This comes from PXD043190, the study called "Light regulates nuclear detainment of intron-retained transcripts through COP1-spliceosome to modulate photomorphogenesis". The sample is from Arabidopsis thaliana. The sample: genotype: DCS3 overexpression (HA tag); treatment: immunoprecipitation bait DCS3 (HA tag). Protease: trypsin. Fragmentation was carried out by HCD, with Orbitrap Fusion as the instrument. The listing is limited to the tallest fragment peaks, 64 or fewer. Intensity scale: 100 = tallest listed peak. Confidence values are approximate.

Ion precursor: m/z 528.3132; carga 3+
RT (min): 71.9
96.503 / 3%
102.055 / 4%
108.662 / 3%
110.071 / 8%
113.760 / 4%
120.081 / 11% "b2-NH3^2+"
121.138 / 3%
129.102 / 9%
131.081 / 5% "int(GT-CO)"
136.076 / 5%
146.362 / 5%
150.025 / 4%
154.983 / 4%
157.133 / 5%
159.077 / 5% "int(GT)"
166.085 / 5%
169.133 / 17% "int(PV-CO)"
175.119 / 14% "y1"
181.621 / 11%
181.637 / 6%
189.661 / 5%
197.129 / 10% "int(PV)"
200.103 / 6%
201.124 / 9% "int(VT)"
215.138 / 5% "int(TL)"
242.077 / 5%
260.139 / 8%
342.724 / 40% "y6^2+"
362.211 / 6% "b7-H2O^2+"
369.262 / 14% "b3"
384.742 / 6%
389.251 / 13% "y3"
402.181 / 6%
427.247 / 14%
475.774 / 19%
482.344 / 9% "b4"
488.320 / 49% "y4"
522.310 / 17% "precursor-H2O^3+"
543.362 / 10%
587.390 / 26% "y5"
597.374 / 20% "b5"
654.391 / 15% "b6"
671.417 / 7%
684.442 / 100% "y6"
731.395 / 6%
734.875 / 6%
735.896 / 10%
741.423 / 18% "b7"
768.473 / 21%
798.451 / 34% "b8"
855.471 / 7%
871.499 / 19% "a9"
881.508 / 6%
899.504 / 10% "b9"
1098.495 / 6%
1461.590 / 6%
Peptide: RVLLDGSGTPVVTLR (0.99)
Modifications: none; Theoretical neutral mass: 1581.9202 Da; Error: -1.6 ppm; Explained intensity: 67%; Bonds covered: 11 of 14; Measured neutral mass: 1581.918 Da